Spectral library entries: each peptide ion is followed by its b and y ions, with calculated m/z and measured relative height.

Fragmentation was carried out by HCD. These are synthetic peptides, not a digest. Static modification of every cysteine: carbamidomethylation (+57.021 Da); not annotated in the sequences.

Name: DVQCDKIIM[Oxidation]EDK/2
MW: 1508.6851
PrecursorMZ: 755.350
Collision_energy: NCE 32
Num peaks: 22
147.113 54 y1
215.103 71 b2
262.140 100 y2
343.161 53 b3
391.182 32 y3
503.192 16 b4
538.218 65 y4
584.273 26 y9^2
618.219 15 b5
648.302 49 y10^2
651.302 67 y5
697.836 39 y11^2
764.386 38 y6
859.398 61 b7
892.481 32 y7
972.482 37 b8
1007.508 35 y8
1119.517 4 b9
1167.538 69 y9
1248.560 11 b10
1295.597 17 y10
1363.587 12 b11

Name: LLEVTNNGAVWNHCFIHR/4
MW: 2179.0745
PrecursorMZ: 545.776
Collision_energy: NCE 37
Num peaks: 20
175.119 100 y1
227.175 85 b2
312.178 34 y2
356.218 49 b3
366.684 10 y5^2
425.262 24 y3
435.214 49 y6^2
455.286 11 b4
492.235 43 y7^2
572.330 50 y4
585.275 67 y8^2
634.809 48 y9^2
670.327 22 y10^2
698.838 19 y11^2
732.361 92 y5
804.883 11 b14^2
863.405 21 y14^2
869.420 71 y6
983.463 64 y7
1169.542 35 y8

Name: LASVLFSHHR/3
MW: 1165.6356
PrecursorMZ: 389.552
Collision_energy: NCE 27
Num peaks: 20
156.593 1 y2^2
175.119 31 y1
185.128 51 b2
225.122 7 y3^2
268.638 11 y4^2
272.160 4 b3
312.178 31 y2
342.172 39 y5^2
371.229 7 b4
398.714 100 y6^2
448.248 26 y7^2
449.237 26 y3
484.313 1 b5
491.764 85 y8^2
527.283 65 y9^2
536.269 75 y4
683.337 91 y5
796.421 60 y6
895.490 4 y7
982.522 1 y8

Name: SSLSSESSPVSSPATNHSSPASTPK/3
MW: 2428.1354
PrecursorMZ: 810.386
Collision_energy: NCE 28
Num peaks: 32
147.113 2 y1
175.071 10 b2
244.166 18 y2
288.155 10 b3
345.213 3 y3
375.187 13 b4
432.245 2 y4
462.219 3 b5
591.262 4 b6
600.335 5 y6
647.823 17 y13^2
678.294 2 b7
687.367 4 y7
691.339 9 y14^2
734.855 17 y15^2
765.326 2 b8
774.399 6 y8
784.389 5 y16^2
832.916 100 y17^2
876.432 30 y18^2
911.458 8 y9
919.948 45 y19^2
984.469 15 y20^2
1025.501 2 y10
1027.985 21 y21^2
1071.501 24 y22^2
1126.549 3 y11
1128.043 4 y23^2
1197.586 2 y12
1294.639 14 y13
1381.671 4 y14
1468.703 4 y15

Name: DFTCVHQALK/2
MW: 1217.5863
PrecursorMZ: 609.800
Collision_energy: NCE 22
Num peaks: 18
147.113 68 y1
260.197 11 y2
263.103 43 b2
331.234 20 y3
364.150 17 b3
428.229 21 y7^2
459.293 27 y4
478.753 100 y8^2
524.181 8 b4
552.287 55 y9^2
596.352 59 y5
623.249 12 b5
695.420 23 y6
760.308 19 b6
855.451 41 y7
888.367 13 b7
959.404 57 b8
1072.488 42 b9